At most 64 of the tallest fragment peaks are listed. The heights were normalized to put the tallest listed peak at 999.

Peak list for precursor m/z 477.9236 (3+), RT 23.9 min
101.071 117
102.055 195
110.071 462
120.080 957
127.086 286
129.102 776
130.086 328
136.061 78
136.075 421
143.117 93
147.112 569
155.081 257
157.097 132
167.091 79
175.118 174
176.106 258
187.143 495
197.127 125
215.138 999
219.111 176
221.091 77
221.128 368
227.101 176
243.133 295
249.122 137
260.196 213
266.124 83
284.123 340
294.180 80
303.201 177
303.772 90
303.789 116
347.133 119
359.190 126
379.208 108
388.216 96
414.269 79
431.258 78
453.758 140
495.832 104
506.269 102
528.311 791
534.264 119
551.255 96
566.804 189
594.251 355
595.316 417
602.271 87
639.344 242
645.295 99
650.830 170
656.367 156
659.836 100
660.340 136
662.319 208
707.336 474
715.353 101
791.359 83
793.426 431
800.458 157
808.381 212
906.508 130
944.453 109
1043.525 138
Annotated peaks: 147.112 y(1) +K, 303.201 y(3) +GV, 431.258 y(4) +Q, 528.311 y(5) +P, 656.367 y(6) +Q, 793.426 y(7) +H, 906.508 y(8) +L, 453.758 y(8)++, 566.804 y(10)++ +PE, 595.316 y(11)++ +G, 659.836 y(12)++ +E, 243.133 b(2) +LE, 129.102 y(1)-H2O, 130.086 y(1)-NH3, 639.344 y(6)-NH3, 650.830 y(12)-H2O++, 215.138 a(2), 284.123 EGP internal, 379.208 LHQ internal, 101.071 imm. Q, 102.055 imm. E, 110.071 imm. H, 660.340 y(12)++ iso1
Likeliest peptide: LEGPELHQPQGVK
How sure: secure
Mods: none
Calculated monoisotopic mass: 1430.7518 Da
Precursor mass error: -2.0 ppm
Backbone bonds with an ion: 10 of 12
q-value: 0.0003
Observed mass: 1430.749 Da
Termini: one end was not made by the enzyme
Residues the ladder does not order: P4-E5, G11-V12

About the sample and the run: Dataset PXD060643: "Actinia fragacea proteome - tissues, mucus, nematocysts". Sample origin: Actinia fragacea. Recorded for this sample: extract: SDT buffer protein extract, trypsin digest. The digestion used trypsin. Setup: Q Exactive HF, HCD.